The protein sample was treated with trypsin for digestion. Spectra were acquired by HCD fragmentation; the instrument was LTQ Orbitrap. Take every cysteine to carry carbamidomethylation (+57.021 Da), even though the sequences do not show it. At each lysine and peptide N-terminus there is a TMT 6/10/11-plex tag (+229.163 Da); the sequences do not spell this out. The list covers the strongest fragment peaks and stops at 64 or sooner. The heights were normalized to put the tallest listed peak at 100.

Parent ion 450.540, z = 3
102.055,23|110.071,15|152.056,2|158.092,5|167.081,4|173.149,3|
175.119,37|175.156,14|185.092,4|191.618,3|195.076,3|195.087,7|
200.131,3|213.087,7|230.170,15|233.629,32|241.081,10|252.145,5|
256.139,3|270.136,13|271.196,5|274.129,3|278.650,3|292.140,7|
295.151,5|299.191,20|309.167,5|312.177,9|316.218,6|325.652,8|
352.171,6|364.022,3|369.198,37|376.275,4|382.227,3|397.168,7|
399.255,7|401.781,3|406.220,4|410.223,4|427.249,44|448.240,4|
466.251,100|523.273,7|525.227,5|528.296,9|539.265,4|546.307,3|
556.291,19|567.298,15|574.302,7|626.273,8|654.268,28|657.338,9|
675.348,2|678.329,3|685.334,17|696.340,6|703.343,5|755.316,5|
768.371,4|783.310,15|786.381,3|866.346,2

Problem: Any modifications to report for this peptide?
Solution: Yes, the peptide carries phosphorylation on S1.

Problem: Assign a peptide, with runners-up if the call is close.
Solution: S(+79.97)QEETPGHR
How sure: 99%
Not ruled out: none close

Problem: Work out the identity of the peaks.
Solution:
ion	m/z
E immonium	102.055
H immonium	110.071
y1-NH3	158.092
y1	175.119
GH internal	195.087
intact tag	230.170
y4++	233.629
PGH internal	292.140
y2-NH3	295.151
y2	312.177
y3-NH3	352.171
y3	369.198
b1	397.168
b2-H3PO4	427.249
y4-H2O	448.240
y4	466.251
b2	525.227
b8-H3PO4++	539.265
b3-H3PO4	556.291
y5	567.298
a3	626.273
b3	654.268
y6-H2O	678.329
b4-H3PO4	685.334
y6	696.340
a4	755.316
b4	783.310
b5-H3PO4	786.381
b5-H2O	866.346